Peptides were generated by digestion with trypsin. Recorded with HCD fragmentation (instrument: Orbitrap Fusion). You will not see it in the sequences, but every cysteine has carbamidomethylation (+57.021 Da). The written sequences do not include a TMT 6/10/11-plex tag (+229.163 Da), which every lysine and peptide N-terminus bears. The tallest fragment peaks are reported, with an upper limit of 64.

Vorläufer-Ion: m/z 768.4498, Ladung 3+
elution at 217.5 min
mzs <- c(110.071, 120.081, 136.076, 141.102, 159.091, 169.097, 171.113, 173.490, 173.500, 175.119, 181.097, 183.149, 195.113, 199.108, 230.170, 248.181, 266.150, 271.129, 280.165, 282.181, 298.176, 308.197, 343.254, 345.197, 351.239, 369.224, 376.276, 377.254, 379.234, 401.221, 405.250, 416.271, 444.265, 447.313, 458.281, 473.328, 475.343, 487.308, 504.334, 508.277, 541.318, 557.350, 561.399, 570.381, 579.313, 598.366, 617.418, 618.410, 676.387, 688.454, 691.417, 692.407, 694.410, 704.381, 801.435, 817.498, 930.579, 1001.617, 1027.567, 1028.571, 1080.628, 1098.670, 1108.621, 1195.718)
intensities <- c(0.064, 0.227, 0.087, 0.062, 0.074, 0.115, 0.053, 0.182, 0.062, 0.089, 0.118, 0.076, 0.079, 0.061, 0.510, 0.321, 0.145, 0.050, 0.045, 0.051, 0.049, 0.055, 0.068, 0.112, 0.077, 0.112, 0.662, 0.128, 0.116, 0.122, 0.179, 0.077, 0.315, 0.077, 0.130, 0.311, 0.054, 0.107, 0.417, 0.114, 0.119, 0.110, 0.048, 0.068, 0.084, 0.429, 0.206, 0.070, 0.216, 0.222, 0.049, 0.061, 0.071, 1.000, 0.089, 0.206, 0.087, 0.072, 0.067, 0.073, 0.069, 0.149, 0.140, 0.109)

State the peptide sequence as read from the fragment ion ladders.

Charge 3+ and m/z 768.4498 put the neutral mass of the precursor at 2302.328 Da.

y series read C-terminus first; origin at water plus a proton (19.018):
y1 376.276: +357.258 = K(+229.16)
y2 504.334: +128.058 = Q
y3 617.418: +113.084 = L/I
y4 688.454: +71.036 = A
y5 817.498: +129.044 = E
y6 930.579: +113.081 = L/I
y7 1001.617: +71.038 = A
y8 1098.670: +97.053 = P
y9 1195.718: +97.048 = P
The last y ion falls 1107.62 short of MH+, which corresponds to a stretch of undetermined residues

b series, read from the N-terminus, starting from a proton (1.007):
b1 345.197: +344.190 = D with the terminal +229.16
b2 444.265: +99.068 = V
b3 541.318: +97.053 = P
b4 704.381: +163.063 = Y
b5 801.435: +97.054 = P
b? 1108.621: +307.186 = a stretch of undetermined residues

These steps get as far as DVPYP(307.186 Da)PPALEALQK, leaving the gaps open. Each L may be isoleucine.

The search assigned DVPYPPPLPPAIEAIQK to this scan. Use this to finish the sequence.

PPL accounts for the 307.186 gap (calc. 307.190).
Total: 2302.334 Da calculated, 2302.328 Da from the precursor.

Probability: 99%
Annotated peaks: 376.276: y1 +K, 504.334: y2 +Q, 617.418: y3 +I, 688.454: y4 +A, 817.498: y5 +E, 930.579: y6 +I, 1001.617: y7 +A, 1098.670: y8 +P, 1195.718: y9 +P, 598.366: y9^2, 345.197: b1 +D, 444.265: b2 +V, 541.318: b3 +P, 704.381: b4 +Y, 801.435: b5 +P, 1108.621: b8 +PPL, 487.308: y2-NH3, 416.271: a2, 676.387: a4, 1080.628: a8, 141.102: internal PA-CO, 169.097: internal PA, 195.113: internal PP, 266.150: internal PPA, 282.181: internal PAI, 308.197: internal PPL, 379.234: internal LPPA, 405.250: internal PPPL, 508.277: internal PPAIE, 579.313: internal PPAIEA, 136.076: Imm-Y, 230.170: cleaved tag